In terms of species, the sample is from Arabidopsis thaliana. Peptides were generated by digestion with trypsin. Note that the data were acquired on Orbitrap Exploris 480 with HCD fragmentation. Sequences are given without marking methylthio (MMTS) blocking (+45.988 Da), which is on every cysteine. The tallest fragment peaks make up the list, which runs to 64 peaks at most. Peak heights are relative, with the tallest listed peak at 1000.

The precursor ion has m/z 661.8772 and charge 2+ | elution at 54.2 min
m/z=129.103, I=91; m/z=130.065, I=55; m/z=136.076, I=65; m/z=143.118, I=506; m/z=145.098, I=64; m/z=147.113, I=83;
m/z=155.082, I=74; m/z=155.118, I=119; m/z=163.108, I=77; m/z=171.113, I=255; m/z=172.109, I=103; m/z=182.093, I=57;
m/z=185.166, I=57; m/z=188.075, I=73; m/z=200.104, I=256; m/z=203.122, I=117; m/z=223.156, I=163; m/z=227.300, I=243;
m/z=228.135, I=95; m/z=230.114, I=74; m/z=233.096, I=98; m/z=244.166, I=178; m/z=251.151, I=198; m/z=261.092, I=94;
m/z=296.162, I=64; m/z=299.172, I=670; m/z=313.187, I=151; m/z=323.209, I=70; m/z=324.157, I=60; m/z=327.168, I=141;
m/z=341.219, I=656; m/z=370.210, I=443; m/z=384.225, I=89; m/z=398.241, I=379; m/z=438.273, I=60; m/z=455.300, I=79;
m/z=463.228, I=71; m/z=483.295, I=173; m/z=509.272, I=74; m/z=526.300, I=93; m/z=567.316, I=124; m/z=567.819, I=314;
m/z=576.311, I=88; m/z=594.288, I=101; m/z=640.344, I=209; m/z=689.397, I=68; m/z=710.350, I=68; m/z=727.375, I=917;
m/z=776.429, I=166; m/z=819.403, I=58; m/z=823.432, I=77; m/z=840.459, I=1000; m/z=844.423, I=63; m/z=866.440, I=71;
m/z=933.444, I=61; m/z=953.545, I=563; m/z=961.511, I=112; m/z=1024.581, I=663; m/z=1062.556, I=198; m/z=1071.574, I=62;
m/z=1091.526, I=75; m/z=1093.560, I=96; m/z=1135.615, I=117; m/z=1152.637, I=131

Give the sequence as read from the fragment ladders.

Charge 2+ and m/z 661.8772 put the neutral mass of the precursor at 1321.740 Da.

y ladder from the C-terminus, baseline water + proton = 19.018:
y1 147.113: +128.095 = K
y2 244.166: +97.053 = P
y3 341.219: +97.053 = P
y4 398.241: +57.022 = G
y5 526.300: +128.059 = Q
y6 640.344: +114.044 = N
y7 727.375: +87.031 = S
y8 840.459: +113.084 = L/I
y9 953.545: +113.086 = L/I
y10 1024.581: +71.036 = A
y11 1152.637: +128.056 = Q
End of the y ladder to MH+: 170.11 = a gap that could be A + V, or G + L/I

Start at 1.007 (a proton) and follow the b series from the N-terminus:
b2 171.113: +170.106 = a gap that could be A + V, or G + L/I
b3 299.172: +128.059 = Q
b4 370.210: +71.038 = A
b5 483.295: +113.085 = L/I

From these steps alone: [170.106 Da]QALLSNQGPPK. L is written for L/I.

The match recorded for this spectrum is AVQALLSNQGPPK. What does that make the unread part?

170.106: AV, 170.106 by calculation
Whole peptide: calculated 1321.735 Da, measured 1321.740.

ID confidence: 99%
Assigned peaks: 129.103 [y1-18], 143.118 [a2], 147.113 [y1], 155.082 [internal-GP], 171.113 [b2], 172.109 [internal-QA-28], 200.104 [internal-QA], 228.135 [internal-VQ], 244.166 [y2], 299.172 [b3], 313.187 [internal-QAL], 323.209 [y3-18], 341.219 [y3], 370.210 [b4], 398.241 [y4], 455.300 [a5], 483.295 [b5], 509.272 [y5-17], 526.300 [y5], 567.819 [y11-18(2+)], 640.344 [y6], 710.350 [y7-17], 727.375 [y7], 823.432 [y8-17], 840.459 [y8], 953.545 [y9], 1024.581 [y10], 1062.556 [b11-17], 1135.615 [y11-17], 1152.637 [y11]